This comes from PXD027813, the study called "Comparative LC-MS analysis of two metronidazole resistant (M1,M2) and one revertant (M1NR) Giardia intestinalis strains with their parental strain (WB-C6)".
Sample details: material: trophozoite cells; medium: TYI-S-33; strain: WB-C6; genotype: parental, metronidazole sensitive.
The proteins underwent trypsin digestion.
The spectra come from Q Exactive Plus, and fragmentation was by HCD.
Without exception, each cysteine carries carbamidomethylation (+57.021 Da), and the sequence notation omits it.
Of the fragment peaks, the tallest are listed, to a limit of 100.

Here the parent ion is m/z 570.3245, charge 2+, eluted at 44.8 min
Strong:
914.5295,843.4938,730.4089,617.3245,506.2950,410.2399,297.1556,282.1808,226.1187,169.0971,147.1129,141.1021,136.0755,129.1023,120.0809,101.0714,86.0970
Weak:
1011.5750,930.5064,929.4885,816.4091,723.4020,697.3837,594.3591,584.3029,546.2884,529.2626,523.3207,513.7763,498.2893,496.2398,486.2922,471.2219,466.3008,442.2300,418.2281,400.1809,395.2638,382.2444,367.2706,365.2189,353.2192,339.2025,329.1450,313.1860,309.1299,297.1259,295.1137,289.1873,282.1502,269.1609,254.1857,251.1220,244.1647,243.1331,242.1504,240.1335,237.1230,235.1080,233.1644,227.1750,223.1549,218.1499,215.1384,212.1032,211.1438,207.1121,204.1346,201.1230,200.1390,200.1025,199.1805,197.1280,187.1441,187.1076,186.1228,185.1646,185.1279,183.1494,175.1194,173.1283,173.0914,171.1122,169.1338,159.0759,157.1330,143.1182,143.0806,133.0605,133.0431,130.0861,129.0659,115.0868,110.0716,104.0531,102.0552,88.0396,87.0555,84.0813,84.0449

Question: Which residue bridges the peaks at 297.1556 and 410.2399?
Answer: They sit 113.0843 apart, and that matches leucine or isoleucine (L/I) (residue mass 113.0841).

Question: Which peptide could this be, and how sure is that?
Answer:
1. GAPALIAQEAAK	0.99

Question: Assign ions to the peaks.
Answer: 169.0971 int(AP) | 617.3245 y6 | 730.4089 y7 | 86.0970 immonium L/I | 843.4938 y8 | 506.2950 y10++ | 282.1808 int(PAL) | 141.1021 int(AP-CO) | 914.5295 y9 | 129.1023 y1-H2O | 226.1187 b3 | 297.1556 b4 | 101.0714 a2 | 147.1129 y1 | 410.2399 b5 | 84.0813 immonium K-NH3 | 289.1873 y3 | 129.0659 b2 | 546.2884 y5 | 382.2444 a5 | 418.2281 y4 | 84.0449 immonium E-H2O | 115.0868 int(AA-CO) | 218.1499 y2 | 269.1609 a4 | 395.2638 int(PALI) | 130.0861 y1-NH3 | 199.1805 int(LI-CO) | 200.1390 y2-H2O | 1011.5750 y10 | 329.1450 int(AQE) | 201.1230 y2-NH3 | 102.0552 immonium E | 529.2626 y5-NH3 | 200.1025 int(AQ) | 157.1330 int(AL-CO) | 400.1809 int(AQEA) | 185.1279 int(AL) | 523.3207 b6 | 227.1750 int(LI) | 240.1335 int(APA) | 466.3008 int(PALIA) | 313.1860 int(IAQ) | 353.2192 int(APAL) | 442.2300 int(IAQE) | 594.3591 b7 | 143.0806 int(AA)

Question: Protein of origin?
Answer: Spindle pole protein (GL50803_007031, A8BCS1, Giardia intestinalis), residues 200 to 211.

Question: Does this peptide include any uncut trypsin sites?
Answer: It has none.